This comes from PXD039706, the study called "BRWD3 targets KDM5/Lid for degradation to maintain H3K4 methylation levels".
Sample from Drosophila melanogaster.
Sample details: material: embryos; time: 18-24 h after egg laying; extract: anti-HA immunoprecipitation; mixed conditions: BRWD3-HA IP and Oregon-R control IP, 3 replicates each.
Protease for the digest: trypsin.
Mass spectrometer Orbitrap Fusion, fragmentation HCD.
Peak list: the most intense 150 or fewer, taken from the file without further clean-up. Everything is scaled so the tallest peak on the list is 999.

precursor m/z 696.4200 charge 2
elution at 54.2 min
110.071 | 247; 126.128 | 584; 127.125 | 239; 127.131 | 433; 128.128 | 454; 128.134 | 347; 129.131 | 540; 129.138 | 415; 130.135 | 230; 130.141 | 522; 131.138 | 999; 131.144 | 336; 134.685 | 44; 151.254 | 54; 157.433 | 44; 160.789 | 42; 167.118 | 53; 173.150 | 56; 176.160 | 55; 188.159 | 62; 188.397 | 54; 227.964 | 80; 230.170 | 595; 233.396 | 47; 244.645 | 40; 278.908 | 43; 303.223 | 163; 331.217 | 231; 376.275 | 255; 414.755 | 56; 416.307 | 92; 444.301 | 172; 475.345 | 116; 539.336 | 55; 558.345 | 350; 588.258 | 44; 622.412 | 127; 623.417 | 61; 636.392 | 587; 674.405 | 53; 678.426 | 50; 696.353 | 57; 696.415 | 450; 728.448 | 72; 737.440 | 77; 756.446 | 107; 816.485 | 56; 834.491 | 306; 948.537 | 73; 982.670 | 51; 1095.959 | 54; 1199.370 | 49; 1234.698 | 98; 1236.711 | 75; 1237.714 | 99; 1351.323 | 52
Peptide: [TMT6plex]-TLNPTPYK[TMT6plex]
Match confidence: confident
Modified residues: a TMT 6/10/11-plex tag on the N-terminus and a TMT 6/10/11-plex tag on K8 | Precursor error: +2.0 ppm | Bonds covered: 7 of 7 | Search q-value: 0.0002 | Source protein: Nicotinate phosphoribosyltransferase (Naprt, Q9VQX4) | Protein positions: 523-530 | Species: Drosophila melanogaster | Neutral mass: 1390.825 Da
Explained peaks:
- 376.275: y1
- 539.336: y2
- 636.392: y3
- 737.440: y4
- 834.491: y5
- 948.537: y6
- 331.217: b1
- 444.301: b2
- 558.345: b3
- 756.446: b5
- 816.485: y5-H2O
- 303.223: a1
- 416.307: a2
- 728.448: a5
- 696.415: parent++
- 230.170: cleaved tag
- 126.128: tag reporter
- 127.125: tag reporter
- 127.131: tag reporter
- 128.128: tag reporter
- 128.134: tag reporter
- 129.131: tag reporter
- 129.138: tag reporter
- 130.135: tag reporter
- 130.141: tag reporter
- 131.138: tag reporter
- 131.144: tag reporter